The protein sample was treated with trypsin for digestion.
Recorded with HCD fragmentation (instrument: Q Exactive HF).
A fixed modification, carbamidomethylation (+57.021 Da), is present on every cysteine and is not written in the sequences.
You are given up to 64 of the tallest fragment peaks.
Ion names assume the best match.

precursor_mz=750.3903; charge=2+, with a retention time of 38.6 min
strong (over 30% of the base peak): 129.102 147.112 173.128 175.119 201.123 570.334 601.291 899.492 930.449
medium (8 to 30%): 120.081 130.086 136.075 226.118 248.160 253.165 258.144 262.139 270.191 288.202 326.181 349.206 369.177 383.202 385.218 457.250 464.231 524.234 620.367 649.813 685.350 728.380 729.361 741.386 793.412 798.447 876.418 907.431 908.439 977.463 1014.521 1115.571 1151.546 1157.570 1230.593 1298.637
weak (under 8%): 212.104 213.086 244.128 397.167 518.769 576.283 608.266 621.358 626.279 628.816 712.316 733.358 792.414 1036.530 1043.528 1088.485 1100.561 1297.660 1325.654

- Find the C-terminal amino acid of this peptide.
  Arginine, R.

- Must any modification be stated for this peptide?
  No, none to report.

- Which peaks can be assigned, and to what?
  y(1)+ 175.119, y(5)+ 457.250, y(6)+ 570.334, y(7)+ 685.350, y(8)+ 798.447, y(9)+ 899.492, y(10)+ 1014.521, y(11)+ 1115.571, y(12)+ 1230.593, b(2)+ 270.191, b(3)+ 385.218, b(5)+ 601.291, b(8)+ 930.449, b(9)+ 1043.528, b(10)+ 1100.561, b(11)+ 1157.570, b(13)+ 1325.654, y(3)-NH3+ 326.181, y(4)-NH3+ 383.202, b(2)-NH3+ 253.165, parent-H2O++ 741.386, int(GGP) 212.104, int(GPA) 226.118

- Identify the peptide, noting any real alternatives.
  {"LRDTDTLDLGGPAR": "99%"}

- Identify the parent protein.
  Pre-mRNA-splicing factor ATP-dependent RNA helicase DHX16 (Dhx16, Q921Y1), residues 47 to 60 (other genes whose proteins hold it: 1).

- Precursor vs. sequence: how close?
  The mass error is -5.3 ppm, as the calculated m/z is 750.3943.